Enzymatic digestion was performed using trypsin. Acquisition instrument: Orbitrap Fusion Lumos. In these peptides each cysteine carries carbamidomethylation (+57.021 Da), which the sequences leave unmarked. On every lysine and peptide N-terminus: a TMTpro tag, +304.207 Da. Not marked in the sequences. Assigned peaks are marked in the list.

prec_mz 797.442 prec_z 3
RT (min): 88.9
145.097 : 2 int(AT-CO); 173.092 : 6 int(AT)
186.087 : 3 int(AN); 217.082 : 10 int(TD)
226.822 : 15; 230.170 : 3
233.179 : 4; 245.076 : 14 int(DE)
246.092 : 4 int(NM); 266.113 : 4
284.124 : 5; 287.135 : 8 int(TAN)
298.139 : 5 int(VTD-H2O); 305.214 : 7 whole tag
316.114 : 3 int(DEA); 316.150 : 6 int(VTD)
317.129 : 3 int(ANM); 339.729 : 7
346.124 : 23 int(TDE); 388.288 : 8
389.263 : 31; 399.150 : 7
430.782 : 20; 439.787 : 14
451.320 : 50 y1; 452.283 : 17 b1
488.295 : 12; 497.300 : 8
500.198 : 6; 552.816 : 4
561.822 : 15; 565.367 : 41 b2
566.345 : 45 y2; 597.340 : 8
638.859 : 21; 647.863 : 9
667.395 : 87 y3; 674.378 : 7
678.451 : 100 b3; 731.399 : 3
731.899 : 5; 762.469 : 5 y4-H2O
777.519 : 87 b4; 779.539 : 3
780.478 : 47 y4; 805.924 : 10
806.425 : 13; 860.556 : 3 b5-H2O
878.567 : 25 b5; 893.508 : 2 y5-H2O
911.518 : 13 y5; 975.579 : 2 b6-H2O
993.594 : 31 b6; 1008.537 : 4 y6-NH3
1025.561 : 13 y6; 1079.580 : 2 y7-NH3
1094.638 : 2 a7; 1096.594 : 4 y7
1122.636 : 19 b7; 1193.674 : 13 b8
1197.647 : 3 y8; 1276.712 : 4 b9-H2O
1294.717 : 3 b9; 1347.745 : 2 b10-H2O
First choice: FLIVTDEATANMLTDK
Match probability: 99%
Molecular formula: C94[13C]14H178N20[15N]4O33S; Monoisotopic mass: 2389.3060 Da; Residues whose order the peaks leave open: none